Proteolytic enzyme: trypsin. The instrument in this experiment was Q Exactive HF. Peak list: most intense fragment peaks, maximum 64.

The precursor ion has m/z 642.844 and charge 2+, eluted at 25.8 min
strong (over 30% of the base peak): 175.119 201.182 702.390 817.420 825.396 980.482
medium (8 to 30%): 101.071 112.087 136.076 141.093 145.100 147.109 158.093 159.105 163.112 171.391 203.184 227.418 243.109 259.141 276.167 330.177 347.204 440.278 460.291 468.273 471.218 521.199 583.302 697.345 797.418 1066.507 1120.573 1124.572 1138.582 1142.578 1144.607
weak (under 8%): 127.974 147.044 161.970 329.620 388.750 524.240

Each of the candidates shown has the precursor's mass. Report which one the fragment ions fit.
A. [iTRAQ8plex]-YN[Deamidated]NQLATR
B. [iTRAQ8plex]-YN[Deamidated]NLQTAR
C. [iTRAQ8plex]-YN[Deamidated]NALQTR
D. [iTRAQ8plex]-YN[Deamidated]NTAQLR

Best fit: A
A count of matched b and y ions gives 10 for A, 7 for B, 7 for C and 6 for D.

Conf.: confident, 99%
Peak annotations: 101.071 is imm. Q, 112.087 is imm. R-NH3, 136.076 is imm. Y, 158.093 is y_1-NH3+, 175.119 is y_1+, 243.109 is internal-NQ, 259.141 is y_2-NH3+, 276.167 is y_2+, 330.177 is y_3-NH3+, 347.204 is y_3+, 440.278 is a_1+, 460.291 is y_4+, 468.273 is b_1+, 471.218 is internal-N[Deamidated]NQL, 583.302 is b_2+, 697.345 is b_3+, 702.390 is y_6+, 817.420 is y_7+, 825.396 is b_4+